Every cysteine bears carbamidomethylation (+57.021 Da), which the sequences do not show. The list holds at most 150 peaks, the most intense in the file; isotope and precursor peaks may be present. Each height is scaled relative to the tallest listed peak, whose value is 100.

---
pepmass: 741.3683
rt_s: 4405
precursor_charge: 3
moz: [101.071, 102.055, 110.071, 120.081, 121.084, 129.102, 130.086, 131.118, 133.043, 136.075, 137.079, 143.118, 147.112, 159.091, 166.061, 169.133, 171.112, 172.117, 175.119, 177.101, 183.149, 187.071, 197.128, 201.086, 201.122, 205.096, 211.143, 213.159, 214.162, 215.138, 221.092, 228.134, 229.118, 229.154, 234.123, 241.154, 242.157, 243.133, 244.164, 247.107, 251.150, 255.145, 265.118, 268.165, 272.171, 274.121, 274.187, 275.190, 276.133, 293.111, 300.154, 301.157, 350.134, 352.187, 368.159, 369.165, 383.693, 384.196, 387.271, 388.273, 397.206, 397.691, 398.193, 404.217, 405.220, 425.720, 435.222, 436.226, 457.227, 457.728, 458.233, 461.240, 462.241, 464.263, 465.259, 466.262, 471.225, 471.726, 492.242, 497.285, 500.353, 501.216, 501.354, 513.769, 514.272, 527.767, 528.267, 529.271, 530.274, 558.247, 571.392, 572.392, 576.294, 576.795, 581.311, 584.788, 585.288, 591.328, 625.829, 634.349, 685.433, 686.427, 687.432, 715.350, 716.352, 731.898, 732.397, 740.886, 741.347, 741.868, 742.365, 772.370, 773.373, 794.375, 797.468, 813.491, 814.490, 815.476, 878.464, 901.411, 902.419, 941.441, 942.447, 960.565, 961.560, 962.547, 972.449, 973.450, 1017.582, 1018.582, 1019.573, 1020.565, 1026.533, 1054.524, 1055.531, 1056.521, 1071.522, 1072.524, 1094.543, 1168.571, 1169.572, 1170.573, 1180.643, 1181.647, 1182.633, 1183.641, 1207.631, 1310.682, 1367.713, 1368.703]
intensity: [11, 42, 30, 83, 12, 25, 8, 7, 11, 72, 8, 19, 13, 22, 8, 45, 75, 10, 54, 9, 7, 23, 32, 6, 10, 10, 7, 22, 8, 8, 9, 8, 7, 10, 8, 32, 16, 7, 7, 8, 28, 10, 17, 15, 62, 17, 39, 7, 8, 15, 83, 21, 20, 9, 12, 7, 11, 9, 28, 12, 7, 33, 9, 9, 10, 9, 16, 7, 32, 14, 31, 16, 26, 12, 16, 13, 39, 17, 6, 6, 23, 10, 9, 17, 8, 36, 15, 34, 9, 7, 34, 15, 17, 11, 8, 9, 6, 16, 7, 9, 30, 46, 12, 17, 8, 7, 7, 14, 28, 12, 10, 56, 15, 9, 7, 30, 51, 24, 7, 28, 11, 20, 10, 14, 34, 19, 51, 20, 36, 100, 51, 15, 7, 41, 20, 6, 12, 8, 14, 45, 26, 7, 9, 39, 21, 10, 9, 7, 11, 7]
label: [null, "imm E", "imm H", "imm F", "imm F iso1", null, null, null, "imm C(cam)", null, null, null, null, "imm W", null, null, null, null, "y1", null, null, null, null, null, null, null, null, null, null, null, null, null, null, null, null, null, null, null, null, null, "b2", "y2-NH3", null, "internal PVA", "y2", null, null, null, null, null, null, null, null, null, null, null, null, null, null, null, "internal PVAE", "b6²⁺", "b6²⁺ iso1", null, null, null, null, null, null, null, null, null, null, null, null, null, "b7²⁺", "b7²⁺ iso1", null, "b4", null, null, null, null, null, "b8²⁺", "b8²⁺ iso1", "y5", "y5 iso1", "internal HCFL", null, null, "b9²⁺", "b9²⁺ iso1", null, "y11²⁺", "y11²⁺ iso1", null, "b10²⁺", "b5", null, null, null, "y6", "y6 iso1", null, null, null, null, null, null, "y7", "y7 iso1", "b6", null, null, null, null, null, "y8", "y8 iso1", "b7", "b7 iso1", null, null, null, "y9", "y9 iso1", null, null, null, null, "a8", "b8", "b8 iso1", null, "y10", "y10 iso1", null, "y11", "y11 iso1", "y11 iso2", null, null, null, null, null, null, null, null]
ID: LHFVHCFLPVAEGWAGEPR
Estimated confidence: high
PTMs: only the fixed ones | Explained intensity: 35% | Bonds covered: 14 of 18 | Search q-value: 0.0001 | Species: Homo sapiens | Measured neutral mass: 2221.083 Da
Probable co-eluting peptide: LGEYGFQNALIVR (2+), giving 171.112 -> b2; 274.187 -> y2; 300.154 -> b3; 387.271 -> y3; 500.353 -> y4; 571.392 -> y5; 685.433 -> y6; 813.491 -> y7; 960.565 -> y8; 1017.582 -> y9; 1180.643 -> y10

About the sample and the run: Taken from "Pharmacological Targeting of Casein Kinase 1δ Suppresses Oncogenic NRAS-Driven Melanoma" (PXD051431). The sample analysed here came from Homo sapiens. The study asks how oncogenic NRAS Q61 mutants are stabilised in melanoma and identifies CK1δ and the deubiquitinase USP46 as regulators. Tandem affinity purification coupled to mass spectrometry was used to find interactors of FLAG-S-tagged NRAS Q61R and USP46, compared with an empty vector control, in melanoma cells. Sample conditions: material: cells; treatment: bait: FLAG-S-USP46; extract: tandem affinity purification (anti-FLAG then S-protein). Proteins were proteolysed with trypsin. Instrument = Q Exactive; fragmentation = HCD.